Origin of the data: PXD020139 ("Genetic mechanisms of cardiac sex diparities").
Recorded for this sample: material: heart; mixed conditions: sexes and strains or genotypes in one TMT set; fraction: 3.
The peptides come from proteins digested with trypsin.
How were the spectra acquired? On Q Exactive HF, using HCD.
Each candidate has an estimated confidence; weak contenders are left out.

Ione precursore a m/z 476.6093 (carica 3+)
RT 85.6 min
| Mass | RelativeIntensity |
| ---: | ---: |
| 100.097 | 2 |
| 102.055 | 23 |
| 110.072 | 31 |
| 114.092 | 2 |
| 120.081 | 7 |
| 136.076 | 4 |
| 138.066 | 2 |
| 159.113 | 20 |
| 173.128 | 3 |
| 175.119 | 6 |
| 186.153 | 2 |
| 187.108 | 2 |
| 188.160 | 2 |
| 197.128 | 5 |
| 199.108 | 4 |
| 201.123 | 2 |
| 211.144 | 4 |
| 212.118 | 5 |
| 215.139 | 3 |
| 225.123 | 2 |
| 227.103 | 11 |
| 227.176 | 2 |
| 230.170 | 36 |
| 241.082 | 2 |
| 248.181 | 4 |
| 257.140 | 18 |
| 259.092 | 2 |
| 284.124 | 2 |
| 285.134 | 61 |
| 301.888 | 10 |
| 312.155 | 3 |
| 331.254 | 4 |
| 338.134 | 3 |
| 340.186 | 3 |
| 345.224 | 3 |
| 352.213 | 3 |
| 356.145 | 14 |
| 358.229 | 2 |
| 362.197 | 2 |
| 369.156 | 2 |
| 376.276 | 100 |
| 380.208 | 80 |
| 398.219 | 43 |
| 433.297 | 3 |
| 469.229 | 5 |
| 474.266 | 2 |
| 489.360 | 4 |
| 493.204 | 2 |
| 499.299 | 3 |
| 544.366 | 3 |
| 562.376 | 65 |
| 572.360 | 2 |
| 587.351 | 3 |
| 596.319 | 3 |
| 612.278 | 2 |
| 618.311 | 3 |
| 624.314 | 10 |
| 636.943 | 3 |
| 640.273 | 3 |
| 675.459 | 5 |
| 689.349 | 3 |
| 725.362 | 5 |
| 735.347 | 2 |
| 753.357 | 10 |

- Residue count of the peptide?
  A total of 10 residues.

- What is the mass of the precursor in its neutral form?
  A neutral mass of 1426.806 Da follows from (m/z − 1.00728) × 3.

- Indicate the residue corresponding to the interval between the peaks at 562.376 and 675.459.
  The two peaks differ by 113.083; this matches leucine or isoleucine (L/I), residue mass 113.084.

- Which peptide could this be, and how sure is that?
  HFLPEEISVK(tmt) [99%]

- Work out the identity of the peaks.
  m/z 102.055: immonium E
m/z 110.072: immonium H
m/z 120.081: immonium F
m/z 159.113: int(SV-CO)
m/z 173.128: int(IS-CO)
m/z 187.108: int(SV)
m/z 199.108: int(PE-CO)
m/z 201.123: int(IS)
m/z 211.144: int(LP)
m/z 227.103: int(PE)
m/z 230.170: cleaved tag
m/z 241.082: int(EE-H2O)
m/z 257.140: a2
m/z 259.092: int(EE)
m/z 285.134: b2
m/z 338.134: int(PEE-H2O)
m/z 340.186: int(LPE)
m/z 356.145: int(PEE)
m/z 376.276: y1
m/z 380.208: b3-H2O
m/z 398.219: b3
m/z 469.229: int(LPEE)
m/z 544.366: y3-H2O
m/z 562.376: y3
m/z 596.319: a5
m/z 624.314: b5
m/z 675.459: y4
m/z 725.362: a6
m/z 735.347: b6-H2O
m/z 753.357: b6

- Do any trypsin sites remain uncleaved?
  No site was missed.

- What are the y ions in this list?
  y1, y3 and y4.

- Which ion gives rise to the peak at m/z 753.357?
  You are looking at b6 at m/z 753.357, which corresponds to the first 6 residues (HFLPEE), charge 1+.